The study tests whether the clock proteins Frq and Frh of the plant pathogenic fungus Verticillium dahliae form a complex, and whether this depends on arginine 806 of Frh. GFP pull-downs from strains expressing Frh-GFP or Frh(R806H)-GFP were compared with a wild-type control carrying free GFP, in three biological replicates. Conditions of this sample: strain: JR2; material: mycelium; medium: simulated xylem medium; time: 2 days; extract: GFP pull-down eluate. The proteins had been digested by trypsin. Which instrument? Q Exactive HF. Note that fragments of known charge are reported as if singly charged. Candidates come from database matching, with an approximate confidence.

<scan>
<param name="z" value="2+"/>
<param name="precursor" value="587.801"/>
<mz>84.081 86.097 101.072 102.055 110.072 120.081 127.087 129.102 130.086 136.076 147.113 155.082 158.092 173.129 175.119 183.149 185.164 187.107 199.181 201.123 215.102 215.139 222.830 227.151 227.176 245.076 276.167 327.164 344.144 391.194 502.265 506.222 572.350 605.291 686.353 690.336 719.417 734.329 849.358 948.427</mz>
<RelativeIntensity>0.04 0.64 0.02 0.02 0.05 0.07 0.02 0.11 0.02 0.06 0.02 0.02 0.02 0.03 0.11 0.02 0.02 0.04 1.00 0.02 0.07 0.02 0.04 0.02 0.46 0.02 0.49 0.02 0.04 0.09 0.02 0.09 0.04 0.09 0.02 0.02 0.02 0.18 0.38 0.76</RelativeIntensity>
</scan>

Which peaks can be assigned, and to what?
* 175.119 = y1 +R
* 276.167 = y2 +T
* 391.194 = y3 +D
* 506.222 = y4 +D
* 605.291 = y5 +V
* 734.329 = y6 +E
* 849.358 = y7 +D
* 948.427 = y8 +V
* 227.176 = b2 +LI
* 158.092 = y1-NH3
* 199.181 = a2
* 187.107 = int. VD-CO
* 215.102 = int. VD
* 245.076 = int. DE
* 344.144 = int. VDE
* 86.097 = imm. L/I
* 102.055 = imm. E

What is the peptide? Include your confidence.
LIVDEVDDTR
Estimated confidence: confident, 99%

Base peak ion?
The signal at m/z 199.181 is annotated a2: the first 2 residues (LI), charge 1+, minus CO.